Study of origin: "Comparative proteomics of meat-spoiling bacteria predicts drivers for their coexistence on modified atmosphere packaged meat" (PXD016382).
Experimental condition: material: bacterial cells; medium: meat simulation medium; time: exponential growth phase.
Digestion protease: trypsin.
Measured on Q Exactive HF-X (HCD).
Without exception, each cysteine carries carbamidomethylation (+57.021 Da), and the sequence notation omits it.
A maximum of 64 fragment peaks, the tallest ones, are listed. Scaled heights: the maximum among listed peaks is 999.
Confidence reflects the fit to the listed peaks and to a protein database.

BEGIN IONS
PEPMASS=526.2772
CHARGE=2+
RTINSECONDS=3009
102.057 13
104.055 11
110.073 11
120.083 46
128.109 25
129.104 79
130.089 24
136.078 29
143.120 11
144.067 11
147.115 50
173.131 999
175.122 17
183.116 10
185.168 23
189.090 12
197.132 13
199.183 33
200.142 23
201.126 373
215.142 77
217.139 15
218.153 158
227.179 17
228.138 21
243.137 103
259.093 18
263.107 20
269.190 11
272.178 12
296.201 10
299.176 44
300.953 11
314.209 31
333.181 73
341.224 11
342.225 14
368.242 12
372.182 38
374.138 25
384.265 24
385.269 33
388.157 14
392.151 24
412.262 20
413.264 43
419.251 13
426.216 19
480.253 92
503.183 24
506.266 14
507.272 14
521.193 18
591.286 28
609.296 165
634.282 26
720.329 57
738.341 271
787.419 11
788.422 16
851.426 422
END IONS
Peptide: SLLEEFDAK 99%
PTMs: none
Monoisotopic mass: 1050.5233 Da
Cleavages seen: 7 of 8
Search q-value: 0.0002
Annotation:
  147.115 y1+
  218.153 y2+
  333.181 y3+
  480.253 y4+
  609.296 y5+
  738.341 y6+
  851.426 y7+
  426.216 y7++
  201.126 b2+
  314.209 b3+
  129.104 y1-H2O+
  130.089 y1-NH3+
  200.142 y2-H2O+
  591.286 y5-H2O+
  720.329 y6-H2O+
  183.116 b2-H2O+
  296.201 b3-H2O+
  173.131 a2+
  199.183 LL-CO internal
  215.142 LE-CO internal
  227.179 LL internal
  243.137 LE internal
  263.107 FD internal
  372.182 LEE internal
  374.138 EFD-H2O internal
  392.151 EFD internal
  521.193 EEFD internal
  102.057 immonium E
  120.083 immonium F